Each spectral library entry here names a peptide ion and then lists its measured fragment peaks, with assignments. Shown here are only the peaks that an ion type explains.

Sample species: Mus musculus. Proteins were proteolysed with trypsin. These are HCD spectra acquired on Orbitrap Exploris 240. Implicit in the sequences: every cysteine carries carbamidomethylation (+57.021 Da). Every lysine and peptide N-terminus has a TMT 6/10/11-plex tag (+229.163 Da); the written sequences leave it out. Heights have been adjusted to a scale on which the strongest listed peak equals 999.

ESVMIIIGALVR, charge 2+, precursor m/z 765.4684
```text
175.118 = 798 y(1)
230.169 = 713 intact tag
242.149 = 176 internal IGA
331.217 = 336 a(1)
359.212 = 505 b(1)
418.248 = 131 a(2)
446.244 = 476 b(2)
515.328 = 186 y(5)
517.317 = 231 a(3)
545.312 = 317 b(3)
628.411 = 223 y(6)
676.351 = 765 b(4)
741.497 = 264 y(7)
789.435 = 999 b(5)
854.576 = 302 y(8)
902.518 = 695 b(6)
985.621 = 539 y(9)
1015.604 = 194 b(7)
1072.625 = 224 b(8)
1084.689 = 224 y(10)
1143.660 = 241 b(9)
1171.721 = 768 y(11)
```
Chance of being right: 99%

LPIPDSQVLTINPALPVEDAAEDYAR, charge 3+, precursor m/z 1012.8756
```text
169.097 = 183 internal PA
169.133 = 108 internal PV-CO
175.119 = 91 y(1)
197.128 = 85 internal PV
212.103 = 122 internal NP
213.087 = 107 internal PD
215.139 = 90 internal LT
230.170 = 269 intact tag
343.254 = 163 b(1)
409.219 = 248 y(3)
428.177 = 231 internal PDSQ
553.391 = 999 b(3)
765.470 = 199 b(5)
795.361 = 296 y(7)
852.503 = 88 b(6)
910.389 = 90 y(8)
980.560 = 457 b(7)
1039.431 = 87 y(9)
1079.628 = 179 b(8)
1192.713 = 97 b(9)
1235.553 = 601 y(11)
1275.752 = 113 b(10)-H2O
1276.753 = 119 b(10)-H2O 13C
1348.638 = 81 y(12)
1516.725 = 222 y(14)
1517.728 = 271 y(14) 13C
1630.774 = 93 y(15)
1631.774 = 124 y(15) 13C
```
Chance of being right: 99%

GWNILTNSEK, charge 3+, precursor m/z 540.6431
```text
216.098 = 44 internal TN
230.170 = 318 intact tag
287.191 = 39 b(1)
376.275 = 373 y(1)
473.270 = 107 b(2)
487.308 = 63 y(2)-H2O
505.318 = 164 y(2)
559.318 = 93 a(3)
587.313 = 999 b(3)
592.350 = 214 y(3)
672.402 = 238 a(4)
689.365 = 45 y(4)-NH3
700.397 = 504 b(4)
706.392 = 175 y(4)
789.430 = 41 y(5)-H2O
790.414 = 98 y(5)-NH3
807.440 = 201 y(5)
813.482 = 68 b(5)
```
Chance of being right: 99%